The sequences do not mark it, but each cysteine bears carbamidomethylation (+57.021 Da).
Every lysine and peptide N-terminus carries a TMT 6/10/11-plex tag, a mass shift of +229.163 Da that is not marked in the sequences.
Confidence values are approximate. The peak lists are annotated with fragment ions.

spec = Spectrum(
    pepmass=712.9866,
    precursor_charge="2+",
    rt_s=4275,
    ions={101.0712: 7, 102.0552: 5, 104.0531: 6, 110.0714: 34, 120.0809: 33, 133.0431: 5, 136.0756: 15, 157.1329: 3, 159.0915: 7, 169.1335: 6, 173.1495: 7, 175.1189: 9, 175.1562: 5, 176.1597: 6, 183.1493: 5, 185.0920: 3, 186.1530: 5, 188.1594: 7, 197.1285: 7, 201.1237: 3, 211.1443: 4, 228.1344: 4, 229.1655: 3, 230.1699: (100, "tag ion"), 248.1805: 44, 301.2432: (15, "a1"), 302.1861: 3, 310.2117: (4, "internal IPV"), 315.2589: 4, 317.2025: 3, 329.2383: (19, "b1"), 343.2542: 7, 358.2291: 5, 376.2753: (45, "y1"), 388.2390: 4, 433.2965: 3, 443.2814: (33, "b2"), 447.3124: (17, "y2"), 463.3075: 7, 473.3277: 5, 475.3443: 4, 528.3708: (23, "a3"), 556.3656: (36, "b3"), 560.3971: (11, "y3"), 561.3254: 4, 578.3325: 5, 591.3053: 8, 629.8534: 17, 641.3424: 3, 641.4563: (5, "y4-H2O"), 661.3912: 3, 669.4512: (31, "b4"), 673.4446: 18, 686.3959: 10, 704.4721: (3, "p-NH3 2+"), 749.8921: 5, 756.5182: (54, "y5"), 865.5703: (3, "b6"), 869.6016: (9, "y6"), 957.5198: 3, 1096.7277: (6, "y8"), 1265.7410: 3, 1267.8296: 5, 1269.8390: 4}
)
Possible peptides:
- VNIIPVIAK | likely
- VNIIPVLAK | long shot
I/L variants: identical fragment masses.

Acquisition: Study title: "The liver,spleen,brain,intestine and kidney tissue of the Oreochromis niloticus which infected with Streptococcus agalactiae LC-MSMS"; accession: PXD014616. The sample was taken from Oreochromis niloticus niloticus. Sample details: fraction: 10. Protease for the digest: trypsin. Fragmentation was carried out by HCD, with Q Exactive as the instrument.